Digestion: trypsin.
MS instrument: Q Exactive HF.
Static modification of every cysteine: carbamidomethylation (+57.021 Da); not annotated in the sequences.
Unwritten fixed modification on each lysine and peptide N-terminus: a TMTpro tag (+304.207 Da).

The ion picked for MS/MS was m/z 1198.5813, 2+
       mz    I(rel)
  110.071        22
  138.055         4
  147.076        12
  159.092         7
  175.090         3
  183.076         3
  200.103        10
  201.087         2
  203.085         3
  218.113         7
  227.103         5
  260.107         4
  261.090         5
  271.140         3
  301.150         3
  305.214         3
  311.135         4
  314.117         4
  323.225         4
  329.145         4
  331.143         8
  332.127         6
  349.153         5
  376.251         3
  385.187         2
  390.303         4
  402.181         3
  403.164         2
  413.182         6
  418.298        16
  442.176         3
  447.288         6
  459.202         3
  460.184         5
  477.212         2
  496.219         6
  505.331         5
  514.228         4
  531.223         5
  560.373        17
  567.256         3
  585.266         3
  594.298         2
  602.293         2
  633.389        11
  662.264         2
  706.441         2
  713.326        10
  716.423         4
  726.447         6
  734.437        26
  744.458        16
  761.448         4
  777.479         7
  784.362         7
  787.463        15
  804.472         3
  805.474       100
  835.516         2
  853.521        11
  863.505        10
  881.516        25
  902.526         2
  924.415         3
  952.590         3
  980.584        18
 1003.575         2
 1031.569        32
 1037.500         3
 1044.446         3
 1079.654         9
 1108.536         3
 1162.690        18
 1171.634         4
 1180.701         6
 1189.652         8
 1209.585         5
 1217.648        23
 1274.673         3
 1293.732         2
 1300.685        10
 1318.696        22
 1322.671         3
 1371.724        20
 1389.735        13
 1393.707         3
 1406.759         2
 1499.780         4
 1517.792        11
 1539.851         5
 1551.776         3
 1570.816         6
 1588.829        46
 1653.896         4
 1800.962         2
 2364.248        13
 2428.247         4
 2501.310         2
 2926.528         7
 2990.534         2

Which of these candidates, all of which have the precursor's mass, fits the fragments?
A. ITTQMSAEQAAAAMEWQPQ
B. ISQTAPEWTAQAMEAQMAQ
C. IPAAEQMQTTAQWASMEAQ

Option: B; peptide: ISQTAPEWTAQAMEAQMAQ. b and y ions matched to peaks: 2 for A, 16 for B and 4 for C.

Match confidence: 99%
Fragment annotation: {"147.076": "y1+", "159.092": "immonium W", "175.090": "int AM-CO", "200.103": "y2-H2O+", "201.087": "y2-NH3+", "203.085": "int AM", "218.113": "y2+", "227.103": "int PE", "260.107": "int QM", "261.090": "int ME", "271.140": "int AQA", "301.150": "int QTA", "305.214": "cleaved tag", "311.135": "int EAQ-H2O", "329.145": "int EAQ", "331.143": "y3-H2O+", "332.127": "y3-NH3+", "349.153": "y3+", "390.303": "a1+", "402.181": "int AQAM", "403.164": "int AMEA", "413.182": "int PEW", "418.298": "b1+", "459.202": "y4-H2O+", "460.184": "y4-NH3+", "477.212": "y4+", "505.331": "b2+", "514.228": "int PEWT", "531.223": "y5-NH3+", "585.266": "int PEWTA", "633.389": "b3+", "706.441": "a4+", "713.326": "int PEWTAQ", "716.423": "b4-H2O+", "734.437": "b4+", "777.479": "a5+", "787.463": "b5-H2O+", "805.474": "b5+", "902.526": "b6+", "1003.575": "a7+", "1031.569": "b7+", "1189.652": "a8+", "1217.648": "b8+", "1300.685": "b9-H2O+", "1318.696": "b9+", "1371.724": "b10-H2O+", "1389.735": "b10+", "1499.780": "b11-H2O+", "1517.792": "b11+", "1570.816": "b12-H2O+", "1588.829": "b12+"}